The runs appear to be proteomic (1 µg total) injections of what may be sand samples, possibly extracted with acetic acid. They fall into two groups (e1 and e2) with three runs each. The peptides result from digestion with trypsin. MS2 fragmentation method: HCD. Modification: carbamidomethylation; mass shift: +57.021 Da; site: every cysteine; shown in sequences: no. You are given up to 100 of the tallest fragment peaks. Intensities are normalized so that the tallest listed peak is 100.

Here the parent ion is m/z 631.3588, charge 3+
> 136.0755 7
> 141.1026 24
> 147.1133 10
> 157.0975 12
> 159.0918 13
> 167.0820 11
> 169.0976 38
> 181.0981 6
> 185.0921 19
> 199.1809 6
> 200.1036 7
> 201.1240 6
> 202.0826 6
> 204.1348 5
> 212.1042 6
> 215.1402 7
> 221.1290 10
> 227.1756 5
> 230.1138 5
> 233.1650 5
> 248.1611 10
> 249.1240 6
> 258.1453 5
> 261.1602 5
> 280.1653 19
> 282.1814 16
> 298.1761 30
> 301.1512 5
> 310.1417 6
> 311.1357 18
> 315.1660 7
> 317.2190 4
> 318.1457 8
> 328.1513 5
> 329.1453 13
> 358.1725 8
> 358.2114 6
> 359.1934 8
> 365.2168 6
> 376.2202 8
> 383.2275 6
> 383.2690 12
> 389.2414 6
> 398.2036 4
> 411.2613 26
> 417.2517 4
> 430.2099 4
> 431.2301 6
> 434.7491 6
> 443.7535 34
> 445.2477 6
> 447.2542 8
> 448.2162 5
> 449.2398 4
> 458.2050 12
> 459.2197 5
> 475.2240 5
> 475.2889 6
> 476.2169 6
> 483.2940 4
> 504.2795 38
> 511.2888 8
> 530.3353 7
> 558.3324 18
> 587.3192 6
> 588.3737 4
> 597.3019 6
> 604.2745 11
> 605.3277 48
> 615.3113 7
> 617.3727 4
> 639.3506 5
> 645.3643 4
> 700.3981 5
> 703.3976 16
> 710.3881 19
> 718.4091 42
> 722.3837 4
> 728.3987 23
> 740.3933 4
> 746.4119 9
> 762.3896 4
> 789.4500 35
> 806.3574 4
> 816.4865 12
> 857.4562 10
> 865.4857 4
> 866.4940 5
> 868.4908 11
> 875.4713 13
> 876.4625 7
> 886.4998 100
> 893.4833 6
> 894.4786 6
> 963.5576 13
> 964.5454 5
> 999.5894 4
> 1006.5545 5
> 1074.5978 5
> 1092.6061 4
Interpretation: PSLIFSTFLPALTGAQTK (0.99)
Modifications: none; Molecular formula: C89H142N20O25; Calculated monoisotopic mass: 1891.0455 Da; Explained intensity: 70%; Neutral mass: 1891.055 Da; Stretches of unproven order: P1-S2
Marked peaks:
int. PA-CO	141.10
y1	147.11
a2	157.10
b2-H2O	167.08
int. PA	169.10
b2	185.09
int. LI-CO	199.18
int. AQ	200.10
int. SL	201.12
int. QT-H2O	212.10
int. LT	215.14
int. TF-CO	221.13
int. LI	227.18
int. QT	230.11
int. IF-CO	233.17
y2	248.16
int. TF	249.12
int. IF	261.16
b3-H2O	280.17
int. LPA	282.18
b3	298.18
int. AQT	301.15
int. TGAQ	358.17
y3-H2O	358.21
y3-NH3	359.19
y3	376.22
int. PALT	383.23
a4	383.27
b4	411.26
y9-H2O(2+)	434.75
y9(2+)	443.75
y4	447.25
int. IFST	449.24
y5	504.28
int. PALTGA	511.29
a5	530.34
b5	558.33
y6-H2O	587.32
y6	605.33
b6	645.36
y7-H2O	700.40
y7	718.41
b7-H2O	728.40
b7	746.41
y8	789.45
a8	865.49
y9-H2O	868.49
b8-H2O	875.47
y9	886.50
b8	893.48
b8 iso1	894.48
y10	999.59
b9	1006.55